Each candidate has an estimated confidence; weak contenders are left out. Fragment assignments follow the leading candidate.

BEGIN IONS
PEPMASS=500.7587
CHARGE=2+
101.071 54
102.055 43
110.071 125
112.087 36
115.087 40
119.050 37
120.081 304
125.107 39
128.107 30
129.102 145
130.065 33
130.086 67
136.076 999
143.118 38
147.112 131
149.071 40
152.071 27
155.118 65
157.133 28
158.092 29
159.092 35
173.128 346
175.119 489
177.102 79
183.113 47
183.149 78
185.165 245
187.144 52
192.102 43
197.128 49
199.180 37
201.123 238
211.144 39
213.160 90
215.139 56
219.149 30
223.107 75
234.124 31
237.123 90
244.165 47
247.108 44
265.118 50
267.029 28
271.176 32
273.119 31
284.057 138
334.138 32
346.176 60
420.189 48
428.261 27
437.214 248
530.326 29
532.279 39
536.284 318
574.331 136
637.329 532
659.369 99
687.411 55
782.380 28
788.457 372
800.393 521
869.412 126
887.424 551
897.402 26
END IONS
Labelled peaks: y1 = 175.119; y3 = 437.214; y4 = 536.284; y5 = 637.329; y6 = 800.393; y7 = 887.424; b2 = 201.123; y1-NH3 = 158.092; y2-NH3 = 273.119; y3-NH3 = 420.189; y6-H2O = 782.380; y7-H2O = 869.412; b2-H2O = 183.113; b3-H2O = 346.176; a2 = 173.128; int YT-CO = 237.123; int YT-H2O = 247.108; int YT = 265.118; R-NH3 immonium = 112.087; F immonium = 120.081; Y immonium = 136.076
Hits:
  LSYTVFDR [99%]
Chemical formula: C46H69N11O14
Monoisotopic mass: 999.5025 Da
Mass error: +0.3 ppm
Cleavages seen: 6 of 7
Protein match: Sushi repeat-containing protein SRPX precursor (srpx, Q58ED3)
Protein positions: 223-230
Protein's organism: Danio rerio
Measured neutral mass: 999.503 Da
Order not fixed by the main ion series: F6-D7

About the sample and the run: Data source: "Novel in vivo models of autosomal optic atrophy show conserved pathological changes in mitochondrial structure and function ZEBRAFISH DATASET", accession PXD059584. Taxon: Danio rerio. Sample conditions: material: larval heads. Digestion protease: trypsin. Spectra were acquired on Q Exactive. The peak lists were processed by MaxQuant, which moves fragments of known charge to their 1+ m/z.